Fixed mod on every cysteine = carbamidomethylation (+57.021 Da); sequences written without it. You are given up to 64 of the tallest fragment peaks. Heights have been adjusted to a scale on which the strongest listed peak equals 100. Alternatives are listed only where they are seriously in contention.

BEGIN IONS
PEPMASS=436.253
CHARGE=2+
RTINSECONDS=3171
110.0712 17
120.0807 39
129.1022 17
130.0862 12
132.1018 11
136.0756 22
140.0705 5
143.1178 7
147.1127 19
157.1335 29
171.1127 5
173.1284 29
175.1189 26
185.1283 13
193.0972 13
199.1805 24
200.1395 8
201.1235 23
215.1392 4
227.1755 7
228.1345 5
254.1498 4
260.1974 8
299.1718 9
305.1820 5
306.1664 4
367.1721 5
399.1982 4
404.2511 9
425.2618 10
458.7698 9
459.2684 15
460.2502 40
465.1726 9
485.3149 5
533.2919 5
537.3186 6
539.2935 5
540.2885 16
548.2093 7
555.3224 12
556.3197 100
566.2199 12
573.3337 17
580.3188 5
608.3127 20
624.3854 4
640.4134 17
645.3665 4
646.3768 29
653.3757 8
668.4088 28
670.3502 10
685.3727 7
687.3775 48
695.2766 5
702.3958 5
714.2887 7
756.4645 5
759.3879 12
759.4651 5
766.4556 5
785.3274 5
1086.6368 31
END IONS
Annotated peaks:
175.1189 y1
460.2502 y4
573.3337 y5
687.3775 y6
185.1283 b2
299.1718 b3
555.3224 y5-H2O
670.3502 y6-NH3
157.1335 a2
Rank 1: ALNIGIDR
Match confidence: 0.95
PTMs: none
Calculated mass: 870.4923 Da
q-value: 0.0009
Order not fixed by the main ion series: A1-L2, G5-D7

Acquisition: Proteins were subjected to digestion with trypsin. Instrument for these spectra: Orbitrap Exploris 480.